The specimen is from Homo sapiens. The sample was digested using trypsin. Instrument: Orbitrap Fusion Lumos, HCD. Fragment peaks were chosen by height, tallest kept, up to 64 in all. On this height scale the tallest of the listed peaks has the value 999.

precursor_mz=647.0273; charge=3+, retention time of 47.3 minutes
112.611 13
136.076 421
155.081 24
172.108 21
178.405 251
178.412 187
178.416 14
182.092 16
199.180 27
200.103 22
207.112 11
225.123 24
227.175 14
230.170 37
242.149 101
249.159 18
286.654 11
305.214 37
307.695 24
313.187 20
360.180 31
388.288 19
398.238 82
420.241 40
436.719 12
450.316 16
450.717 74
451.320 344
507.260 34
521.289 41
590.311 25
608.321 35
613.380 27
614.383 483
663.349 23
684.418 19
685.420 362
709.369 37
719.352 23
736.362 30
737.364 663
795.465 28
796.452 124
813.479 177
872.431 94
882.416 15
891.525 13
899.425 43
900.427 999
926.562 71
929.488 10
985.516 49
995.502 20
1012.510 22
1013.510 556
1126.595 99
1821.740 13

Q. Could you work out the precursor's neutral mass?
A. 1938.060 Da, obtained as 3 × (m/z − 1.00728).

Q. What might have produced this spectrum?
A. [TMTpro]-DTSEYIIQAYK[TMTpro] (firm, 99%)

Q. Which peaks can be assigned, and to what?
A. imm. Y at 136.076; internal-QA-CO at 172.108; internal-II-CO at 199.180; internal-QA at 200.103; internal-II at 227.175; internal-IQ at 242.149; intact tag at 305.214; y2(2+) at 307.695; internal-IQA at 313.187; b1 at 420.241; y1 at 451.320; b2 at 521.289; b3-H2O at 590.311; b3 at 608.321; y2 at 614.383; y3 at 685.420; a4 at 709.369; b4-H2O at 719.352; b4 at 737.364; y4-H2O at 795.465; y4-NH3 at 796.452; y4 at 813.479; a5 at 872.431; b5-H2O at 882.416; b5 at 900.427; y5 at 926.562; a6 at 985.516; b6-H2O at 995.502; b6 at 1013.510; b7 at 1126.595